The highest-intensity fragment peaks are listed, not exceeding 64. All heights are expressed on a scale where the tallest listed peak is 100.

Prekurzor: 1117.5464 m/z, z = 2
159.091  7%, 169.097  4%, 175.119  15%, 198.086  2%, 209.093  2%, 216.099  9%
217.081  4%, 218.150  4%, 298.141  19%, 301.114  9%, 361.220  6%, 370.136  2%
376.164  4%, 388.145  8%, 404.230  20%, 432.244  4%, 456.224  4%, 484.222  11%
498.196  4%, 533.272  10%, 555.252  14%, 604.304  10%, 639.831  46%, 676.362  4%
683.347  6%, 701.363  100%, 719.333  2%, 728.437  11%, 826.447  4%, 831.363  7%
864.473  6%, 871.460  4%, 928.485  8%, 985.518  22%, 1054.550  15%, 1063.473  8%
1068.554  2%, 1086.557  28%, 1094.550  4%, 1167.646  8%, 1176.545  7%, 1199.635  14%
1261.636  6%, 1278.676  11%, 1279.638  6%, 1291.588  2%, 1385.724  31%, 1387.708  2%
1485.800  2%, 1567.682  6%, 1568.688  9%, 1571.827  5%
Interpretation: GDQSQFSVWLTGGGLPAEWAK
Match probability: 0.99
Close rivals: none in contention
Elemental formula: C102H148N26O31 | Precursor mass error: -1.0 ppm | Matched intensity: 65% | Backbone bonds with an ion: 14 of 20 | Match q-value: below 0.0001 | Precursor neutral mass: 2233.078 Da | Residues whose order the peaks leave open: G1-Q3, Q5-F6, S7-V8, G14-L15, A20-K21
Fragment matches:
159.091,Imm-W
169.097,int(PA)
198.086,int(QS-H2O)
216.099,int(QS)
218.150,y_2
298.141,int(PAE)
301.114,b_3
370.136,b_4-H2O
388.145,b_4
404.230,y_3
484.222,int(PAEW)
498.196,b_5-H2O
533.272,y_4
555.252,int(PAEWA)
604.304,y_5
683.347,y_6-H2O
701.363,y_6
831.363,b_8-H2O
871.460,y_8
928.485,y_9
985.518,y_10
1068.554,y_11-H2O
1086.557,y_11
1199.635,y_12
1385.724,y_13
1571.827,y_15

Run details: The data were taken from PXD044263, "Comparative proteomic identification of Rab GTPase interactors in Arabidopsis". The sample is from Arabidopsis thaliana. Recorded for this sample: strain: Col-0; material: roots; treatment: naphthyl acetic acid; dose: 5 µM; time: 3 days after treatment (17 days growth); medium: 0.3x Murashige and Skoog, 1% sucrose, liquid; extract: anti-GFP co-immunoprecipitation of crosslinked microsomes. Enzyme: trypsin. For these measurements the instrument was Q Exactive.